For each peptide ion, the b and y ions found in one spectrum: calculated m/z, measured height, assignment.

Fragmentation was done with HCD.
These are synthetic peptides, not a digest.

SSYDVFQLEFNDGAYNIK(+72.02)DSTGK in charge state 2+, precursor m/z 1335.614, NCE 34
    147.1128   210 "y1+"
    175.0713   166 "b2+"
    204.1343   241 "y2+"
    305.1819   175 "y3+"
    392.2140   382 "y4+"
    453.1616   1000 "b4+"
    507.2409   527 "y5+"
    552.2300   538 "b5+"
    707.3570   978 "y6+"
    820.4411   373 "y7+"
    934.4840   677 "y8+"
    1097.5474   450 "y9+"
    1225.6060   675 "y11+"
    1340.6328   285 "y12+"
    1454.6758   304 "y13+"
    1601.7441   367 "y14+"
    1843.8708   242 "y16+"

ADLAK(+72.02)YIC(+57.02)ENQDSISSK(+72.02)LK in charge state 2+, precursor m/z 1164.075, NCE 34
    147.1128   218 "y1+"
    260.1969   222 "y2+"
    300.1554   984 "b3+"
    371.1925   587 "b4+"
    460.3130   421 "y3+"
    547.3450   457 "y4+"
    571.3086   688 "b5+"
    634.3770   1000 "y5+"
    734.3719   308 "b6+"
    747.4611   351 "y6+"
    1320.6642   323 "y11+"

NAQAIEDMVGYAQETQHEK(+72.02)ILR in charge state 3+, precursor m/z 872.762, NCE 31
    175.1190   274 "y1+"
    186.0873   395 "b2+"
    288.2030   154 "y2+"
    314.1459   967 "b3+"
    385.1830   614 "b4+"
    401.2871   66 "y3+"
    434.2560   10 "y6++"
    498.2671   110 "b5+"
    548.8091   33 "y8++"
    601.4032   113 "y4+"
    613.3304   108 "y9++"
    627.3097   4 "b6+"
    677.3597   53 "y10++"
    712.8782   117 "y11++"
    730.4457   126 "y5+"
    742.3366   25 "b7+"
    794.4099   161 "y12++"
    822.9207   687 "y13++"
    867.5047   292 "y6+"
    872.4548   1000 "y14++"
    937.9751   200 "y15++"
    972.4455   23 "b9+"
    995.4886   500 "y16++"
    1060.0099   518 "y17++"
    1096.6110   211 "y8+"
    1116.5519   256 "y18++"
    1152.0704   217 "y19++"
    1216.0997   64 "y20++"
    1225.6536   248 "y9+"
    1251.6183   20 "y21++"
    1353.7122   173 "y10+"
    1424.7493   345 "y11+"
    1587.8125   100 "y12+"
    1644.8340   320 "y13+"
    1743.9025   76 "y14+"
    1874.9429   4 "y15+"

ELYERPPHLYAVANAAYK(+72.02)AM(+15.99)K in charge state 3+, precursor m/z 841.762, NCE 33
    147.1128   103 "y1+"
    243.1339   187 "b2+"
    294.1482   115 "y2+"
    365.1853   145 "y3+"
    394.7005   113 "b6++"
    443.2269   59 "b7++"
    511.7563   1000 "b8++"
    565.3014   156 "y4+"
    568.2984   560 "b9++"
    649.8300   570 "b10++"
    685.3486   695 "b11++"
    691.3409   250 "b5+"
    728.3647   145 "y5+"
    734.8828   167 "b12++"
    770.4014   73 "b13++"
    788.3937   26 "b6+"
    799.4019   140 "y6+"
    827.4229   91 "b14++"
    862.9414   93 "b15++"
    870.4390   101 "y7+"
    885.4465   27 "b7+"
    898.4600   66 "b16++"
    984.4819   217 "y8+"
    1022.5054   402 "b8+"
    1055.5190   314 "y9+"
    1059.5437   38 "y18++"
    1135.5895   106 "b9+"
    1141.0753   53 "y19++"
    1154.5874   108 "y10+"
    1225.6245   110 "y11+"
    1298.6528   40 "b10+"
    1388.6879   102 "y12+"
    1468.7583   40 "b12+"